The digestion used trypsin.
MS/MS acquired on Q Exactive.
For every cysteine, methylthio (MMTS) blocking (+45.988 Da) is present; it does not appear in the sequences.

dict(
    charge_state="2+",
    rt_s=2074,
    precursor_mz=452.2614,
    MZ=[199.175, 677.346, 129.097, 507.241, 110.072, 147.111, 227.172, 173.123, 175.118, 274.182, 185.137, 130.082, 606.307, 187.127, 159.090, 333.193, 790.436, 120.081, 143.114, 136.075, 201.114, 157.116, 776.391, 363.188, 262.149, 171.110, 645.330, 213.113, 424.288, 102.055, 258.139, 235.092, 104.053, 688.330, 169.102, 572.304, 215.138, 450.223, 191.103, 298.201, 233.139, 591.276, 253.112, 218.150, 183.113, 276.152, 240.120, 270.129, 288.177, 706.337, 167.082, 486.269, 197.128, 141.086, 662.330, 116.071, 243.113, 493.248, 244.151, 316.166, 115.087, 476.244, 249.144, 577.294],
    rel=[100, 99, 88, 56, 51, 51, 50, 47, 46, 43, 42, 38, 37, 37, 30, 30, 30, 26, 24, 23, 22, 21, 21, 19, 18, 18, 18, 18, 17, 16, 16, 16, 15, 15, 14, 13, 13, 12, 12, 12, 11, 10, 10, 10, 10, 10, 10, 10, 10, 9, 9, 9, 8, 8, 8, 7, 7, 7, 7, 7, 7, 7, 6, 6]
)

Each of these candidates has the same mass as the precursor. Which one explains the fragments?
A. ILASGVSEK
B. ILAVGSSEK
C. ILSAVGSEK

The answer is B. b and y ions matched to peaks: 7 for A, 9 for B and 6 for C.

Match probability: 0.99
Peak labels:
- 102.06: immonium E
- 147.11: y1
- 227.17: b2
- 276.15: y2
- 363.19: y3
- 450.22: y4
- 507.24: y5
- 606.31: y6
- 677.35: y7
- 790.44: y8